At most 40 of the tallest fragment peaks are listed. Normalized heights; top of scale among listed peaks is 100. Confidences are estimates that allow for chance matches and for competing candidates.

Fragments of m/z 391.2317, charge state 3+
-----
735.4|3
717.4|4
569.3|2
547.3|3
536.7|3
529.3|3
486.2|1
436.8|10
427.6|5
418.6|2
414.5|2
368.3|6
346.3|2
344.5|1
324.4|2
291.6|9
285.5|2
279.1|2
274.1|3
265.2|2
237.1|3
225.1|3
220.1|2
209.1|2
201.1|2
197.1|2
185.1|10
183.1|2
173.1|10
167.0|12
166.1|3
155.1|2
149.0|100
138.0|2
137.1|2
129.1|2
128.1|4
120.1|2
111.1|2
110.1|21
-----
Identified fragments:
Imm-H 110.1
y1-H2O 167.0
a2 173.1
b2-H2O 183.1
y1 185.1
b2 201.1
y4^2 274.1
y7^3 291.6
y6^2 368.3
y7^2 436.8
y4-H2O 529.3
y9^2 536.7
y4 547.3
y6-H2O 717.4
y6 735.4
What it could be:
1. VTVHSTPVR[+10.0083]R[+10.0083] (confident)
Mods: a heavy SILAC label on R9 and a heavy SILAC label on R10 | Calculated mass: 1170.6736 Da | Explained intensity: 40% | Protein's organism: Homo sapiens

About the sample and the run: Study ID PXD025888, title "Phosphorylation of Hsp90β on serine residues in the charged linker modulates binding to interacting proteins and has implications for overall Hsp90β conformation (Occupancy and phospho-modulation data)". Material from Homo sapiens was analysed. Tandem mass spectra were obtained on Orbitrap Fusion. Expect fragment mass errors of up to 0.5 m/z.